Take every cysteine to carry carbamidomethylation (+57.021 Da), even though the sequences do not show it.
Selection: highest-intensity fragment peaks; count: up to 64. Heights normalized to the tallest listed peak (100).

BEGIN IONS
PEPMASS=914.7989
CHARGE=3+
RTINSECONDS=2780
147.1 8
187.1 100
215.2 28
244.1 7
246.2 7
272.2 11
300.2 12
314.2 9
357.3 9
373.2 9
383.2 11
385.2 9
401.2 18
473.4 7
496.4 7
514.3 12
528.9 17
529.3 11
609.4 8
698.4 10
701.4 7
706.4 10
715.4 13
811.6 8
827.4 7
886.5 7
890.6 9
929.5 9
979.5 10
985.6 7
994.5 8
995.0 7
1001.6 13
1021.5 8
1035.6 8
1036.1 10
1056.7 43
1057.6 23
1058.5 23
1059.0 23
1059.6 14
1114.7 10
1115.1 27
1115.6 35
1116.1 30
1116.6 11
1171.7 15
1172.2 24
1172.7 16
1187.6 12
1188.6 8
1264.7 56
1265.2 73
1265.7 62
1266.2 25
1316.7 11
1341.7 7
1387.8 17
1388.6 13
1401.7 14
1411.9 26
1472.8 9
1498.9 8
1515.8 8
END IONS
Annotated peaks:
ion	m/z
y1 +K	147.1
y2 +V	246.2
y4 +NI	473.4
y6 +LE	715.4
y9 +PED	1056.7
y9²⁺	528.9
y10 +M	1187.6
y11 +E	1316.7
y12 +A	1387.8
y13 +K	1515.8
y16²⁺ +NDL	929.5
y18²⁺ +EE	1058.5
y18³⁺	706.4
y19²⁺ +L	1115.1
y20²⁺ +I	1171.7
y22²⁺ +GE	1264.7
b2 +TI	215.2
b3 +G	272.2
b4 +E	401.2
b5 +I	514.3
b10	1114.7
y6-NH3	698.4
b4-H2O	383.2
b5-H2O	496.4
b6-H2O	609.4
a2	187.1
a3	244.1
a4	373.2
y9 M+1	1057.6
y10 M+1	1188.6
y12 M+1	1388.6
Top hit: TIGEILEENDLKAEMPEDLENIVK
Estimated probability: 0.99
Calculated mass: 2741.3681 Da; Explained intensity: 51%; Bond coverage: 16 of 23; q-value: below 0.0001; Species: Nitrosopumilus maritimus; Neutral mass: 2741.375 Da

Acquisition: Material from Nitrosopumilus maritimus SCM1 was analysed. Sample conditions: strain: SCM1; material: whole cells; medium: trace metal clean medium with 1 mM ammonia. Proteolysis: trypsin. Acquisition was done on Orbitrap Fusion. MS2 resolution: low (0.5 m/z tolerance).